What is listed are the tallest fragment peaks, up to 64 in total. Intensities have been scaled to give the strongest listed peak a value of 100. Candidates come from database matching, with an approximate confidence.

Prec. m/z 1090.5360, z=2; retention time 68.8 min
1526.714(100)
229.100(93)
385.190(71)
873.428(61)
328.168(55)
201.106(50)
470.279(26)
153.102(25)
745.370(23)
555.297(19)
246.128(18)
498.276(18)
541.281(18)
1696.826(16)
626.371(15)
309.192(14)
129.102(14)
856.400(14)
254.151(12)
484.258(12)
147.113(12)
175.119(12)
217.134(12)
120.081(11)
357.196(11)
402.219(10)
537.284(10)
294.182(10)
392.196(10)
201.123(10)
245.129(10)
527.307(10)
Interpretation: GVPMVGIPFFFDQPENMVR
Estimated confidence: probable
Not ruled out: none
Modifications: none
Monoisotopic mass: 2179.0595 Da
Mass error: -0.9 ppm
Intensity explained: 78%
Backbone bonds with an ion: 8 of 18
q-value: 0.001
Taxon: Mus musculus
Observed mass: 2179.057 Da
Specificity: one end was not made by the enzyme
Interpreted peaks:
120.08 → imm(F)
129.10 → a2
175.12 → y1
201.11 → internal PM-CO
217.13 → internal PF-CO
229.10 → internal PM
245.13 → internal PF
254.15 → b3
328.17 → internal VPM
357.20 → a4
385.19 → b4
392.20 → internal PFF
484.26 → b5
498.28 → internal PMVGI
541.28 → b6
745.37 → y6
856.40 → y7-NH3
873.43 → y7
1526.71 → y12
1696.83 → y14

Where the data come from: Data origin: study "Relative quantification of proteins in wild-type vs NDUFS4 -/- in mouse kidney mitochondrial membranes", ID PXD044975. Sample: Mus musculus. Sample details: material: kidney mitochondrial membranes; genotype: wild type; health: healthy; time: age 4-5 weeks. Digestion of the proteins employed trypsin. The measurements used Q Exactive HF as the mass spectrometer and HCD for fragmentation.